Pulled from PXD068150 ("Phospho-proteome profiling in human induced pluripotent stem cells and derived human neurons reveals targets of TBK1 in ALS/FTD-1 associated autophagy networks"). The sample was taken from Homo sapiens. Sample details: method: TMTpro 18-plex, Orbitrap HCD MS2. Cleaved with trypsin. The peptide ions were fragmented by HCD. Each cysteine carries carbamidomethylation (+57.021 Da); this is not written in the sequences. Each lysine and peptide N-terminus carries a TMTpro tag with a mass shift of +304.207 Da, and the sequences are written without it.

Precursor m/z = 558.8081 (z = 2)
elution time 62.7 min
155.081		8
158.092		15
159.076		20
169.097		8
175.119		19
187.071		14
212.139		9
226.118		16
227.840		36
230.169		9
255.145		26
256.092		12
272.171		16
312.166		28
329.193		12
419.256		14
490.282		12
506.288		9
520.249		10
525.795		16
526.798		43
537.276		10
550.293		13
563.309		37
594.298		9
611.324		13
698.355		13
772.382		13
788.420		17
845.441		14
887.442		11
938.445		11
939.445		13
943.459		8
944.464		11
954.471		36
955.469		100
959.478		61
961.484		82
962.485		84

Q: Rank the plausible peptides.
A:
1) NSGPQGPR (prob. 99%)

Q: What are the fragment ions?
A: 175.119 y(1), 272.171 y(2), 329.193 y(3), 611.324 y(6), 698.355 y(7), 419.256 b(1), 506.288 b(2), 563.309 b(3), 788.420 b(5), 845.441 b(6), 158.092 y(1)-NH3, 255.145 y(2)-NH3, 312.166 y(3)-NH3, 537.276 y(5)-NH3, 594.298 y(6)-NH3, 550.293 parent-NH3(2+)

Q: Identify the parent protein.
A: Cyclin-dependent kinase 12 (CDK12, Q9NYV4), residues 1235 to 1242.